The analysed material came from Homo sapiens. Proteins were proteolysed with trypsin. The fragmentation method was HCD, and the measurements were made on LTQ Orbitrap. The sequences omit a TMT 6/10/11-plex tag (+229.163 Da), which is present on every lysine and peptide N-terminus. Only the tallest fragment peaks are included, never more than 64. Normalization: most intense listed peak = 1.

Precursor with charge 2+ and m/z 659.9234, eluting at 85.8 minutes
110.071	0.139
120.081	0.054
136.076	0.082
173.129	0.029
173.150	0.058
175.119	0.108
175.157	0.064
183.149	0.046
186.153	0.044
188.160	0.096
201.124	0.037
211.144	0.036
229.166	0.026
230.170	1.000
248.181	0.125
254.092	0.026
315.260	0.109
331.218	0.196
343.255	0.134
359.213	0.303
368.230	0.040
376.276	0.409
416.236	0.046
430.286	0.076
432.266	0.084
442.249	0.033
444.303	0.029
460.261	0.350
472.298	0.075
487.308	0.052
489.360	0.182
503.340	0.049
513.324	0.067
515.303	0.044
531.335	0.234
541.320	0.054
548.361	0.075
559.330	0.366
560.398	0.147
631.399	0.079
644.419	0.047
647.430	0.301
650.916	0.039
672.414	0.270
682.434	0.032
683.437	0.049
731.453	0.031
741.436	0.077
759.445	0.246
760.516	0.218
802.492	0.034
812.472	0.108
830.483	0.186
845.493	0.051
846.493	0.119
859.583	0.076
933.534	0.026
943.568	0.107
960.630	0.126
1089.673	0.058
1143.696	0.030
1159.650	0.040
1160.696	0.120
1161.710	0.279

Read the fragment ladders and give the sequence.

Neutral precursor mass: 1317.832 Da, from m/z 659.9234 at charge 2+.

y ions, from the C-terminus, starting at water plus a proton (19.018):
y1 376.276: +357.258 = K(+229.16)
y2 489.360: +113.084 = L/I
y3 560.398: +71.038 = A
y4 647.430: +87.032 = S
y5 760.516: +113.086 = L/I
y6 859.583: +99.067 = V
y7 960.630: +101.047 = T
Remaining mass between the last y ion and MH+: 358.21 = E with the terminal +229.16

The b ladder begins at 1.007 (a proton) and is read from the N-terminus:
b1 359.213: +358.206 = E with the terminal +229.16
b2 460.261: +101.048 = T
b3 559.330: +99.069 = V
b4 672.414: +113.084 = L/I
b5 759.445: +87.031 = S
b6 830.483: +71.038 = A
b7 943.568: +113.085 = L/I
The whole peptide (MH+ - H2O) lies 357.26 above the last b ion, matching K(+229.16)

For the matched peptide, ETVLSALK, the calculated mass is 1317.827 Da. The ladders do not distinguish L from I.

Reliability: 99%
Assignments: 173.129 int TV-CO | 201.124 int TV | 230.170 cleaved tag | 331.218 a_1+ | 359.213 b_1+ | 376.276 y_1+ | 432.266 a_2+ | 442.249 b_2-H2O+ | 460.261 b_2+ | 489.360 y_2+ | 531.335 a_3+ | 541.320 b_3-H2O+ | 559.330 b_3+ | 560.398 y_3+ | 644.419 a_4+ | 647.430 y_4+ | 650.916 parent-H2O++ | 672.414 b_4+ | 731.453 a_5+ | 741.436 b_5-H2O+ | 759.445 b_5+ | 760.516 y_5+ | 802.492 a_6+ | 812.472 b_6-H2O+ | 830.483 b_6+ | 859.583 y_6+ | 943.568 b_7+ | 960.630 y_7+